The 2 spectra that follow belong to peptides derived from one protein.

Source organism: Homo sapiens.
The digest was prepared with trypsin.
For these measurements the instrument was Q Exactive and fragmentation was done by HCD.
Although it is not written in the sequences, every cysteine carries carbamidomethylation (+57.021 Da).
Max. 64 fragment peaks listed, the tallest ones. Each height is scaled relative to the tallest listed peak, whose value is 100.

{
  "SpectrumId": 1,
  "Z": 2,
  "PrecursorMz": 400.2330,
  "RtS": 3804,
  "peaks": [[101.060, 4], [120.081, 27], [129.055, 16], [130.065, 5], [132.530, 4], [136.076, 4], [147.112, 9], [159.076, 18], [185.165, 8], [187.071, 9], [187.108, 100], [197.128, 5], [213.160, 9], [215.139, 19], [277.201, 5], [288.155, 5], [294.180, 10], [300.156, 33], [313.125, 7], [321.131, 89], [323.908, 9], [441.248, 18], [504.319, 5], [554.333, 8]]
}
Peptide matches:
#1 DALVLTPA | 95%
Explained peaks: {"y2": 187.108, "y3": 288.155, "b2": 187.071, "b3": 300.156, "a2": 159.076}

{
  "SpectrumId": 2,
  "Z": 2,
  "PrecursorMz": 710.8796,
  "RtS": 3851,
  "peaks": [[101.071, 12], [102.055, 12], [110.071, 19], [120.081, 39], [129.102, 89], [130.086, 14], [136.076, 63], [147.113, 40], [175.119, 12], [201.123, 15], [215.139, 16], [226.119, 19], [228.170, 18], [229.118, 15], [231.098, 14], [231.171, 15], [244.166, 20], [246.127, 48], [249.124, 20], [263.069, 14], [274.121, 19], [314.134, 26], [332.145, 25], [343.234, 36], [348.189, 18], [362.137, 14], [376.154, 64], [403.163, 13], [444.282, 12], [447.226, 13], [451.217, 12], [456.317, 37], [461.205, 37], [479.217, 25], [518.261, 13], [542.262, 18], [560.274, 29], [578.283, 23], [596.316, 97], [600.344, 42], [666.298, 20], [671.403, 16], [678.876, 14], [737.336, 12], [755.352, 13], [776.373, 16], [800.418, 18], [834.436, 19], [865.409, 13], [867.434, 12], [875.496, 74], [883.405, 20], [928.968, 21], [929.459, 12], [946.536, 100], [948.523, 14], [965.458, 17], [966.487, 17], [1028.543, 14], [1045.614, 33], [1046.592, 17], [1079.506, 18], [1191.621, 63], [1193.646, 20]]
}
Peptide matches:
#1 LDM(+15.99)VAGFNTPLVK | 99%
Explained peaks: {"y1": 147.113, "y4": 456.317, "y6": 671.403, "y8": 875.496, "y9": 946.536, "y10": 1045.614, "b2": 229.118, "b3": 376.154, "y1-18": 129.102, "y1-17": 130.086, "y2-18": 228.170, "a2": 201.123, "precursor-64(2+)": 678.876, "internal DM(+15.99)V": 362.137, "immonium F": 120.081}

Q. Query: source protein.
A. BPI fold-containing family B member 1 (BPIFB1, Q8TDL5).

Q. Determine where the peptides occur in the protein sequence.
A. LDMVAGFNTPLVK (114-126), DALVLTPA (466-473).

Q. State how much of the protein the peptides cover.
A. 21 of the 484 residues, or 4%.